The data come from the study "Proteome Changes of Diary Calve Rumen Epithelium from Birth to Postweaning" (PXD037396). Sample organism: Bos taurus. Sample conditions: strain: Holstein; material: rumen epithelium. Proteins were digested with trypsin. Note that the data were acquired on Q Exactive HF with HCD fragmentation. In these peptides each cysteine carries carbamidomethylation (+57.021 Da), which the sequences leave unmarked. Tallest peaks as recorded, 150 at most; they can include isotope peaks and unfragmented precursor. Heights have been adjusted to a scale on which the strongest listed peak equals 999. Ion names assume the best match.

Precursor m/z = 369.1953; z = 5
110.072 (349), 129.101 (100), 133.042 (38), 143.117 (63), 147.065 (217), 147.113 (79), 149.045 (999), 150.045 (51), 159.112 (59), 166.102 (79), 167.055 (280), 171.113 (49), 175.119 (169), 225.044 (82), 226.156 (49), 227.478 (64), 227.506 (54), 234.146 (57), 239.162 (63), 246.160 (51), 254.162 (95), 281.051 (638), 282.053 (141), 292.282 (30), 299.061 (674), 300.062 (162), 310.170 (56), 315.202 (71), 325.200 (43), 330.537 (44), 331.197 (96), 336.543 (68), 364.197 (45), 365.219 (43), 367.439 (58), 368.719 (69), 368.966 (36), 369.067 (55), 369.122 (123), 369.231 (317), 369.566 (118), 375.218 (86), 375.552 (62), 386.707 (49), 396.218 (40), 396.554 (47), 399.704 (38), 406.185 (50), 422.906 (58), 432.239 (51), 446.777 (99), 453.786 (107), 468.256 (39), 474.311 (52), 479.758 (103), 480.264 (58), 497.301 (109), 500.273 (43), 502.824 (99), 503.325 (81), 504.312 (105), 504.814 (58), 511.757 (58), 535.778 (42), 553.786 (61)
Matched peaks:
y1: 147.113
y2: 234.146
y3: 331.197
y3^2: 166.102
y4: 468.256
y7^2: 399.704
b2^2: 129.101
imm H: 110.072
imm C(cam): 133.042
Peptide call: KKHEEAIHAVACHPSK (0.90)
PTMs: only the fixed ones
Molecular formula: C79H128N26O23S
Calculated monoisotopic mass: 1840.9366 Da
Error: +1.9 ppm
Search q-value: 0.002
Protein match: Striatin-4 (STRN4, A0A3Q1NM68)
Position in protein: 730-745
Species: Bos taurus